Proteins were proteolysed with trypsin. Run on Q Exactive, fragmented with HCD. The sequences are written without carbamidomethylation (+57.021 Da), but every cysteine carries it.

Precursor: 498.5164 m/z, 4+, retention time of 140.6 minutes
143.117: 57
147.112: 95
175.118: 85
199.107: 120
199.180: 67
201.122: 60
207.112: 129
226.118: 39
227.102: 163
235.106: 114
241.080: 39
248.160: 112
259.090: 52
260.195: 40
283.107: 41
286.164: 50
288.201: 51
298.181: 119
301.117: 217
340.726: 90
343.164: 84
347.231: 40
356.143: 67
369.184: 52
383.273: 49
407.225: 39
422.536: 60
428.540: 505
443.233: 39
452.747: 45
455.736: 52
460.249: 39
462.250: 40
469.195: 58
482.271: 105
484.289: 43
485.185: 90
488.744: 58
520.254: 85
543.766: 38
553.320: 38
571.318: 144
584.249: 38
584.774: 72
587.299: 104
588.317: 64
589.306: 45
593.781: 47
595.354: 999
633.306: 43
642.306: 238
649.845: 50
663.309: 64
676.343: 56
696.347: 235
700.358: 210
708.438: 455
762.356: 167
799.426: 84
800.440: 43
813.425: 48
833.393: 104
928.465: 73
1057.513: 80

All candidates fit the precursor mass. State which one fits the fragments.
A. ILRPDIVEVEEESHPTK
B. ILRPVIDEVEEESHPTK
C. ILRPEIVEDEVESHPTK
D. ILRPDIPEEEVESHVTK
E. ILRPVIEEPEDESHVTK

D, ILRPDIPEEEVESHVTK.

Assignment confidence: 99%
Fragment annotation: 147.11 [y1] | 199.11 [internal PE-CO] | 199.18 [a2] | 201.12 [internal VT] | 227.10 [internal PE] | 241.08 [internal EE-H2O] | 248.16 [y2] | 259.09 [internal EE] | 286.16 [y5++] | 298.18 [b5++] | 347.23 [y3] | 356.14 [internal PEE] | 369.18 [internal RPD] | 383.27 [b3] | 428.54 [y11+++] | 455.74 [y8-H2O++] | 482.27 [internal LRPD] | 484.29 [y4] | 485.19 [internal PEEE] | 520.25 [y9-H2O++] | 571.32 [y5] | 584.77 [y10-H2O++] | 593.78 [y10++] | 595.35 [b5] | 633.31 [y11-H2O++] | 642.31 [y11++] | 700.36 [y6] | 708.44 [b6] | 799.43 [y7] | 928.47 [y8] | 1057.51 [y9]